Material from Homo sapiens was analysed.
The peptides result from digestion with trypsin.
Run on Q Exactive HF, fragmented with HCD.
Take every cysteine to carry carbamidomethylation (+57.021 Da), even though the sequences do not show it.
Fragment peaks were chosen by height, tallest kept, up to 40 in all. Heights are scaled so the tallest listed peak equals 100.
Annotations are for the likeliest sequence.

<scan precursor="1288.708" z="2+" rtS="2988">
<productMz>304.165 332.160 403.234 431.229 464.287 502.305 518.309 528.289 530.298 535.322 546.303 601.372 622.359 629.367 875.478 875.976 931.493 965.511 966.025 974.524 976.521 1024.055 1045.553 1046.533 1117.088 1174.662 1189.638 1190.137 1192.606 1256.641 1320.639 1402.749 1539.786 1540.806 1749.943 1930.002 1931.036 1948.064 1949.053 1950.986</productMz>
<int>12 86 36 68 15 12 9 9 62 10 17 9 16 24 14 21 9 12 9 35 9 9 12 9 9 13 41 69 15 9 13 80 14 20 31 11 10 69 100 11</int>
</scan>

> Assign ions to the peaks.
y4 (464.287); y5 (535.322); y6 (622.359); y9 (931.493); y11 (1045.553); y12 (1192.606); y14 (1402.749); y15 (1539.786); y17 (1749.943); y17 2+ (875.478); y19 (1948.064); y19 2+ (974.524); y20 2+ (1024.055); y23 2+ (1189.638); b5 (530.298); b6 (629.367); b11 (1174.662); y19-NH3 (1931.036); y19-H2O 2+ (965.511); y19-NH3 2+ (966.025); a5 (502.305); a6 (601.372); int PAY (332.160); int VPAY (431.229); int PTPIH (546.303); y17 2+ 13C (875.976); y23 2+ 13C (1190.137); y19 13C (1949.053)

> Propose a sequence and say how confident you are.
* VVPAYVPTPIHPIFGGATHSAFGLK 0.99

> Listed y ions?
y4, y5, y6, y9, y11, y12, y14, y15, y17, y19, y20 and y23.

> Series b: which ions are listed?
b5, b6 and b11.

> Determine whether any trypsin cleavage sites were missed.
Missed sites: 0.

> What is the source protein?
Nuclear envelope pore membrane protein POM 121 (POM121, Q96HA1), residues 1017 to 1041.